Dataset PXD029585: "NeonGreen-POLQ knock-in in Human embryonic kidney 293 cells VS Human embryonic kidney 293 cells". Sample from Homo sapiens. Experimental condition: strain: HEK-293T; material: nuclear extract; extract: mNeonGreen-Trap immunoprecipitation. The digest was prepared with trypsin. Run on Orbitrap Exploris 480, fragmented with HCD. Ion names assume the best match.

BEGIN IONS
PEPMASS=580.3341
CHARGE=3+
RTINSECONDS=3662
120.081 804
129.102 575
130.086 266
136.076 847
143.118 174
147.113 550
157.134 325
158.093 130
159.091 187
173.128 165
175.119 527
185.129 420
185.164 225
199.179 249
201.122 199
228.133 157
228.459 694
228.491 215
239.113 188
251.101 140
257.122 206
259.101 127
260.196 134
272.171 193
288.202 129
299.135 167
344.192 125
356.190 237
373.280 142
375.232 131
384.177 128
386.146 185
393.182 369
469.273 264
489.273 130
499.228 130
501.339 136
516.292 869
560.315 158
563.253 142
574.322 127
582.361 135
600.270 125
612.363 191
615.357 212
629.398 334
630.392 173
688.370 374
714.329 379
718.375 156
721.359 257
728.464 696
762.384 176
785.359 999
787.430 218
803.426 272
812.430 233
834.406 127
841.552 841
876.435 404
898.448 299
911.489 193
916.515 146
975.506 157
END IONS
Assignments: y1-H2O (129.102), y1-NH3 (130.086), y1 (147.113), b2 (239.113), y2 (260.196), internal VQQ (356.190), y3 (373.280), b7-H2O 2+ (384.177), b3 (386.146), b7 2+ (393.182), internal LVQQ (469.273), b4 (499.228), y4 (501.339), precursor-H2O 3+ (574.322), b5 (600.270), y5-NH3 (612.363), y5 (629.398), b6 (714.329), b7-CH4SO (721.359), y6 (728.464), b7 (785.359), y7 (841.552), b8 (898.448)
Sequence: THM(+15.99)LTNAILVQQIIK (firm)
Mods: oxidation on M3
Monoisotopic mass: 1737.9811 Da
Precursor mass error: -0.4 ppm
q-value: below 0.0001
From protein: Testis-expressed protein 10 (TEX10, Q9NXF1)
Residues: 875-889
Taxon: Homo sapiens